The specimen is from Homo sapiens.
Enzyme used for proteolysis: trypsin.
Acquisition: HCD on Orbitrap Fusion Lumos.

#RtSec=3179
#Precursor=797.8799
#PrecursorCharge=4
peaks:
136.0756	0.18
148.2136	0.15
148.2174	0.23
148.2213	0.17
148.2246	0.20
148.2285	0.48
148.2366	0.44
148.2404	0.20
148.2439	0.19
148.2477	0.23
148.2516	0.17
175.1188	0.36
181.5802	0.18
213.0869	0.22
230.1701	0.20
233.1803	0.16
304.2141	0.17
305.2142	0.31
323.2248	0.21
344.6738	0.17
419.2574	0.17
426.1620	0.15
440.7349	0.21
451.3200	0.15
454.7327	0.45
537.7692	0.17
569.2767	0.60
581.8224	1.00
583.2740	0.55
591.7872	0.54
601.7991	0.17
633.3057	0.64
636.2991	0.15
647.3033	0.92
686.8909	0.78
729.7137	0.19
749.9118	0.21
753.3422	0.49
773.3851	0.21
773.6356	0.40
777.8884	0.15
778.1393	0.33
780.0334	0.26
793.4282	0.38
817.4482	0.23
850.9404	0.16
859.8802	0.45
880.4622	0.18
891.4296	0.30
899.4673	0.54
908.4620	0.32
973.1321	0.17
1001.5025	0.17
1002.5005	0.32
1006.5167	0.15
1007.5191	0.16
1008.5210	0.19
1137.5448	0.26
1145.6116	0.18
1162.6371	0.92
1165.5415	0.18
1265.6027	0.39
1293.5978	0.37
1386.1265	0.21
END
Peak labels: 175.1188 y1; 304.2141 y2++; 1162.6371 y7; 581.8224 y7++; 686.8909 y9++; 908.4620 b5; 454.7327 b5++; 1165.5415 b7; 583.2740 b7++; 1293.5978 b8; 647.3033 b8++; 753.3422 b10++; 1145.6116 y7-NH3; 749.9118 y11-H3PO4++; 793.4282 y12-H3PO4++; 850.9404 y13-H3PO4++; 899.4673 y14-H3PO4++; 891.4296 b5-NH3; 859.8802 b13-H3PO4++; 880.4622 a5; 1137.5448 a7; 1265.6027 a8; 773.3851 precursor-H3PO4++++; 213.0869 internal PD; 305.2142 intact tag; 773.6356 precursor-H3PO4++++ M+1
Top hit: (tmtpro)-RSEAC(cam)PC(cam)QPDSGS(ph)PLPAEEEK(tmtpro)R - 90%
Molecular formula: C116[13C]14H213N34[15N]4O48PS2
Mass error: -0.6 ppm
Bonds covered: 8 of 21
Species: Homo sapiens
Residues the ladder does not order: R1-C5, P6-C7, P9-D10, S11-S13, P14-L15, P16-E20